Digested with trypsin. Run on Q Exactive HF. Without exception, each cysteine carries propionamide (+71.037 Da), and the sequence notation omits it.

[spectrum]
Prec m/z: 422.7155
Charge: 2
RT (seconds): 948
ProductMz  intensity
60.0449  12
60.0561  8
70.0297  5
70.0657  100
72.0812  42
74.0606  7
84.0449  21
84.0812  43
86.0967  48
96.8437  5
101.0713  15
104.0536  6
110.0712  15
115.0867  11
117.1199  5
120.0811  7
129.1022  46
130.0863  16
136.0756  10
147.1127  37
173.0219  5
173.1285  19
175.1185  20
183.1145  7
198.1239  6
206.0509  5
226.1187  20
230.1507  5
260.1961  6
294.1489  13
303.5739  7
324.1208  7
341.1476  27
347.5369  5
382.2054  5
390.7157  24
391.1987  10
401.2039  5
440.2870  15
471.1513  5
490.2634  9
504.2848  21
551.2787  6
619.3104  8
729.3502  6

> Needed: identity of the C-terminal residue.
K, that is, lysine.

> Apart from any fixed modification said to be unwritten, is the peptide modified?
Yes, it carries oxidation on M6.

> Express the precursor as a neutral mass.
By the relation M = (m/z − 1.00728) × 2, M is 843.416 Da.

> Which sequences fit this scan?
PQDPIM[+15.9949]K
Estimated confidence: 95%

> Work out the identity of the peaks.
imm P at 70.0657, imm L/I at 86.0967, y1-H2O+ at 129.1022, imm K-NH3 at 84.0812, y1+ at 147.1127, b3+ at 341.1476, precursor-CH4SO++ at 390.7157, imm Q-NH3 at 84.0449, y4+ at 504.2848, b2+ at 226.1187, y1-NH3+ at 130.0863, y4-CH4SO+ at 440.2870, imm Q at 101.0713, y2+ at 294.1489, y5+ at 619.3104, b3-NH3+ at 324.1208, a2+ at 198.1239, imm M at 104.0536, y6-H2O+ at 729.3502, b5+ at 551.2787, y2-CH4SO+ at 230.1507